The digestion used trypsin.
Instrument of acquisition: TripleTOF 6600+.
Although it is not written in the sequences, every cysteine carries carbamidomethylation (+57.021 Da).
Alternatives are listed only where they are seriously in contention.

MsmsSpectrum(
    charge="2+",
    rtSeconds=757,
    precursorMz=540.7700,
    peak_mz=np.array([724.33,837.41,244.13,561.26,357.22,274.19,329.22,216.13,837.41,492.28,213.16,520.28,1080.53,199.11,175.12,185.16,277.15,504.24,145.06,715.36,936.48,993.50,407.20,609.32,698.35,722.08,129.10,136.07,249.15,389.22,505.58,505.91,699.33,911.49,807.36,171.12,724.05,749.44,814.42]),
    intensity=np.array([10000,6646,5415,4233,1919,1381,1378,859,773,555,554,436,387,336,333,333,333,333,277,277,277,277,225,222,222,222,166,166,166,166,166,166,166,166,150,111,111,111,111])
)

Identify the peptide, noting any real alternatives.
{"SGVIYGDDVR": "99%"}

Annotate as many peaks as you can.
y2: 274.19
y3: 389.22
y4: 504.24
y5: 561.26
y6: 724.33
y7: 837.41
y8: 936.48
y9: 993.50
b2: 145.06
b3: 244.13
b4: 357.22
b5: 520.28
b8: 807.36
a3: 216.13
a4: 329.22
a5: 492.28
prec: 1080.53
VI internal: 213.16
Imm-Y: 136.07

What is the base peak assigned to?
For m/z 724.33, the assignment is y6: the last 6 residues (YGDDVR), charge 1+.

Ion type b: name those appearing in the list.
b2, b3, b4, b5 and b8.

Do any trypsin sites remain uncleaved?
No missed sites.

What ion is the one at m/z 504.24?
Assignment for m/z 504.24: y4, i.e. the last 4 residues (DDVR), charge 1+.